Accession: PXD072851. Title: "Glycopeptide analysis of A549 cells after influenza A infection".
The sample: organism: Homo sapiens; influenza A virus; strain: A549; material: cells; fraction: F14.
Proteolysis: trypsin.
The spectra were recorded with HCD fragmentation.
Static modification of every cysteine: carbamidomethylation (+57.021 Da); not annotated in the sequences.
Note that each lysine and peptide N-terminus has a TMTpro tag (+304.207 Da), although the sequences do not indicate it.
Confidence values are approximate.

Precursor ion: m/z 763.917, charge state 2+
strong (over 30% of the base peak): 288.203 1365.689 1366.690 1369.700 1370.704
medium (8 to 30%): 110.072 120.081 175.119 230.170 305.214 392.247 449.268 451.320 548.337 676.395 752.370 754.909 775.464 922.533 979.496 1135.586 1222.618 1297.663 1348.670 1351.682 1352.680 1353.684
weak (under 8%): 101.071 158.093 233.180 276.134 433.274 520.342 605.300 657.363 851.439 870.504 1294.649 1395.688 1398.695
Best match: SGVQVFQQSSR
Match probability: 99%
Modifications: only the fixed ones | Chemical formula: C59[13C]7H108N18[15N]2O21 | Calculated monoisotopic mass: 1525.8173 Da | Intensity explained: 31% | Bond coverage: 7 of 10 | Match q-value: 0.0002 | Protein match: 5'-3' exoribonuclease 1 (XRN1, Q8IZH2) | Protein's organism: Homo sapiens | Precursor neutral mass: 1525.819 Da | Residues the ladder does not order: Q7-S10
Labelled peaks: 101.07 [immonium Q], 120.08 [immonium F], 158.09 [y1-NH3+], 175.12 [y1+], 305.21 [tag ion], 392.25 [b1+], 449.27 [b2+], 520.34 [a3+], 548.34 [b3+], 605.30 [y5+], 676.40 [b4+], 752.37 [y6+], 754.91 [prec-H2O++], 775.46 [b5+], 851.44 [y7+], 922.53 [b6+], 979.50 [y8+], 1135.59 [y10+]